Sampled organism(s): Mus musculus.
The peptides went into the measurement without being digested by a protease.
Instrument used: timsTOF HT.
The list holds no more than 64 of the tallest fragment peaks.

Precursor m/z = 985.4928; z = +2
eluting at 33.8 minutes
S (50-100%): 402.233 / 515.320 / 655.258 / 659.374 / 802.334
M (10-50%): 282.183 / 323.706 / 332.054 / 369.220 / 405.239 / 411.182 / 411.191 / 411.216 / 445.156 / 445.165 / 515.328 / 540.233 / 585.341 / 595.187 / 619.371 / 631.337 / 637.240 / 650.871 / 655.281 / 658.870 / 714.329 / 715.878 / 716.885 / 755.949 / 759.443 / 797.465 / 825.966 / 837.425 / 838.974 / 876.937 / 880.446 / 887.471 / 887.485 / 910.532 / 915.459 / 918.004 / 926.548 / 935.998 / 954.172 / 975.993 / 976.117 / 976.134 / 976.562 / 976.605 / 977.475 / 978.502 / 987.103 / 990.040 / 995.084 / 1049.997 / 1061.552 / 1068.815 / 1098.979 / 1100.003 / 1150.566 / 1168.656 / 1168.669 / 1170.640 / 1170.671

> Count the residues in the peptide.
The peptide is 18 residues long.

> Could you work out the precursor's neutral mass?
The calculation (m/z − 1.00728) × 2 returns 1968.971 Da.

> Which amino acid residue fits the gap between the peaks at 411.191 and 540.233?
Peak-to-peak difference 129.042; matches glutamate (E), residue mass 129.043.

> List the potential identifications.
[Gln->pyro-Glu]-QVAEEDFPLAEKDLPSAK
Posterior probability: 0.99

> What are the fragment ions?
mz,ion
282.183,int. PLA
402.233,y4
411.191,b4
445.156,int. AEED
515.320,y5
540.233,b5
637.240,b6-H2O
655.258,b6
715.878,y13 2+
802.334,b7
876.937,b16 2+
880.446,y16 2+
887.485,y8
1168.656,y11

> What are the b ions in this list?
b4, b5, b6, b7 and b16.

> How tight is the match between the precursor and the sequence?
The theoretical m/z is 985.4913, which gives an error of +1.5 ppm.

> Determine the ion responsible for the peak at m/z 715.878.
m/z 715.878 is due to y13 2+, that is, the last 13 residues (DFPLAEKDLPSAK), charge 2+.